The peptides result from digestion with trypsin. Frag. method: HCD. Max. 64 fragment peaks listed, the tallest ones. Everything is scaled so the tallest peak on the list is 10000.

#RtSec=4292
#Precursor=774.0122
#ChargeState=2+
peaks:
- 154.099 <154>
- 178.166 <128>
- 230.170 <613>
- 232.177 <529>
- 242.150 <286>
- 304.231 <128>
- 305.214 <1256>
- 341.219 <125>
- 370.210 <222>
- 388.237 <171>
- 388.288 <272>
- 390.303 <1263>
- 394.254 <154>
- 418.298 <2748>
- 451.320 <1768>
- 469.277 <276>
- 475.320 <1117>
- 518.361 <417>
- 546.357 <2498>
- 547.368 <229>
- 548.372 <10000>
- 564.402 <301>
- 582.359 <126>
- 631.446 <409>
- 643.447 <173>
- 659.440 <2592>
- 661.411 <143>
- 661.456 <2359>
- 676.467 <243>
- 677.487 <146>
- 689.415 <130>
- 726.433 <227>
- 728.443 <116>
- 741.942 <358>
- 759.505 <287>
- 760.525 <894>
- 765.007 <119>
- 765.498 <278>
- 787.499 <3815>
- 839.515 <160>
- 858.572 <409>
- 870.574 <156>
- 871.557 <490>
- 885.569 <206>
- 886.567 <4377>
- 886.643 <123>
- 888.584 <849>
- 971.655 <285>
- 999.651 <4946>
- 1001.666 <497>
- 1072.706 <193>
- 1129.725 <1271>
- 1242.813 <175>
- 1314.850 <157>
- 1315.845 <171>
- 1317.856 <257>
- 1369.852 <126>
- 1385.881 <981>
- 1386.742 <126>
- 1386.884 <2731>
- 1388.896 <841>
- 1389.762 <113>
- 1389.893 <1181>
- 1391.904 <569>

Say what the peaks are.
y1 +K[TMTpro] 451.32 | y2 +P 548.37 | y3 +L 661.46 | y4 +V 760.53 | y5 +Q 888.58 | y6 +I 1001.67 | y7 +A 1072.71 | y8 +G 1129.73 | b1 +[TMTpro]-I 418.30 | b2 +G 475.32 | b3 +A 546.36 | b4 +I 659.44 | b5 +Q 787.50 | b6 +V 886.57 | b7 +L 999.65 | y3-H2O 643.45 | y5-NH3 871.56 | a1 390.30 | a3 518.36 | a4 631.45 | a5 759.51 | a6 858.57 | a7 971.66 | prec-H2O(2+) 765.01 | prec-NH3(2+) 765.50 | int. IQ 242.15 | int. IQV 341.22 | int. GAIQ 370.21 | intact tag 305.21

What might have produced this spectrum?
{"[TMTpro]-IGAIQVLPK[TMTpro]": "probable", "[TMTpro]-LGAIQVLPK[TMTpro]": "unlikely"}

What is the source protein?
Voltage-gated potassium channel subunit beta-2 (Kcnab2, P62482), residues 334 to 342; the same sequence is also encoded elsewhere (other genes: 1).

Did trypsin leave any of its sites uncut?
None were missed.

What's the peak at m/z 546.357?
It is b3 at m/z 546.357: the first 3 residues (IGA), charge 1+.